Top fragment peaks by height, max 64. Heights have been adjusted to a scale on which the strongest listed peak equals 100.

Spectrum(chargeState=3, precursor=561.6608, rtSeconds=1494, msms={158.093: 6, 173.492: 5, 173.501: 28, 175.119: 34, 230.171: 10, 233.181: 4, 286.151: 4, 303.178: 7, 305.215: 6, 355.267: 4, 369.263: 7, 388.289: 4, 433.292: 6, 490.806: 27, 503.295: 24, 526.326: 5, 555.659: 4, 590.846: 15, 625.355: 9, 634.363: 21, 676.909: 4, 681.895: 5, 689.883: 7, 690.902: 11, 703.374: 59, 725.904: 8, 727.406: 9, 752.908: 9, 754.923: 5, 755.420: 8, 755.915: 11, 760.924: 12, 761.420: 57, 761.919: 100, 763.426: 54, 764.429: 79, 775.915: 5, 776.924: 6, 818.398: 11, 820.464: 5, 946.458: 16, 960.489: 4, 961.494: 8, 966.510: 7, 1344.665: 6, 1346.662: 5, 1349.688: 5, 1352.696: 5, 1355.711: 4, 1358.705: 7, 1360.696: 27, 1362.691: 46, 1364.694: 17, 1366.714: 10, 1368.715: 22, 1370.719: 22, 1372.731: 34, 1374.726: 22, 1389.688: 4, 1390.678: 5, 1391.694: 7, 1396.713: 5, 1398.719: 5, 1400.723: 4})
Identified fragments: {"175.119": "y(1)", "303.178": "y(2)", "503.295": "y(4)", "703.374": "y(6)", "818.398": "y(7)", "946.458": "y(8)", "369.263": "b(1)(2+)", "433.292": "b(2)(2+)", "490.806": "b(3)(2+)", "526.326": "b(4)(2+)", "590.846": "b(5)(2+)", "634.363": "b(6)(2+)", "690.902": "b(7)(2+)", "158.093": "y(1)-NH3", "286.151": "y(2)-NH3", "625.355": "b(6)-H2O(2+)", "681.895": "b(7)-H2O(2+)", "555.659": "precursor-H2O(3+)", "305.215": "intact tag"}
Possible identities:
1. (tmtpro)-K(tmtpro)QDAESLQR: 0.99
Elemental formula: C59[13C]14H125N17[15N]4O23
Calculated monoisotopic mass: 1681.9608 Da
Bond coverage: 8 of 8
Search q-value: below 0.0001
Residues whose order the peaks leave open: none

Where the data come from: The origin of the sample is Mus musculus. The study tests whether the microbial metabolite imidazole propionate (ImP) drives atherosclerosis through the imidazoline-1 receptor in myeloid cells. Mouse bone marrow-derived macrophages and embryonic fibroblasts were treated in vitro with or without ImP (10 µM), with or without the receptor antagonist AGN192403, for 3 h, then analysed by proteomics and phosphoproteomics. The digest was prepared with trypsin. Measured on Orbitrap Fusion (HCD).